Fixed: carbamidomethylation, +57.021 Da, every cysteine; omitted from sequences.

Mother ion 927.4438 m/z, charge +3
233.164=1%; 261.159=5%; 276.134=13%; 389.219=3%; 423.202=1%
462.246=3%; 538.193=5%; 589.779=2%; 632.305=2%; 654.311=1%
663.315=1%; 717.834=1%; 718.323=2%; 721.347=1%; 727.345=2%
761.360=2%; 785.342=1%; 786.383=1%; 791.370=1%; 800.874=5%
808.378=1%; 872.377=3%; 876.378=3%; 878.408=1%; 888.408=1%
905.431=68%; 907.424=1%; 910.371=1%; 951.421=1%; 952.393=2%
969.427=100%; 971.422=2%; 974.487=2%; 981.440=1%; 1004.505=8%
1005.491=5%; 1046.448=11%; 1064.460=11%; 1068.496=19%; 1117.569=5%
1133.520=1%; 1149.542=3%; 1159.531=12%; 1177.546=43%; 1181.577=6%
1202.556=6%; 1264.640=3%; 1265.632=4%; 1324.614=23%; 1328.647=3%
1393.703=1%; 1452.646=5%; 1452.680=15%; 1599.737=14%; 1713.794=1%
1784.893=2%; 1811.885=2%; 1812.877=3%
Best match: SAFRPSDDSTLFQFLVPSNMM[+15.9949]FAR
Chance of being right: 0.55
Runners-up: SAFRPSDDSTLFQFLVPSNM[+15.9949]MFAR [0.45]
The fragments leave the site open.
From protein: Glycoside hydrolase family 125 protein (SMACR_07631, A0A8S8ZT88) | Position in protein: 308-331
Ions assigned, assuming the first:
* 969.427 = y8
* 905.431 = y8-CH4SO
* 1177.546 = b11
* 1324.614 = b12
* 1068.496 = y9
* 1452.680 = b13
* 1599.737 = b14
* 276.134 = int(FQ)
* 1159.531 = b11-H2O
* 1064.460 = b10
* 1046.448 = b10-H2O
* 1181.577 = y10
* 261.159 = int(LF)
* 1812.877 = b16 M+1
* 462.246 = b4
* 876.378 = b8
* 872.377 = y7
* 389.219 = int(LFQ)
* 1328.647 = y11
* 1811.885 = b16
* 761.360 = b7
* 718.323 = b13-NH3^2
* 952.393 = y8-NH3
* 785.342 = y6
* 233.164 = int(LF-CO)
* 717.834 = b13-H2O^2
* 721.347 = y6-CH4SO
* 791.370 = b14-H2O^2
* 423.202 = int(FQF)
* 808.378 = y7-CH4SO
* 951.421 = y8-H2O

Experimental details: Source species: Sordaria macrospora. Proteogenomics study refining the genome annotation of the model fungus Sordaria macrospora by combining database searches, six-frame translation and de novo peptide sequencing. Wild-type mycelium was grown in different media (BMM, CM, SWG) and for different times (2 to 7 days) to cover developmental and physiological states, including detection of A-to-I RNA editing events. Proteolytic enzyme: trypsin.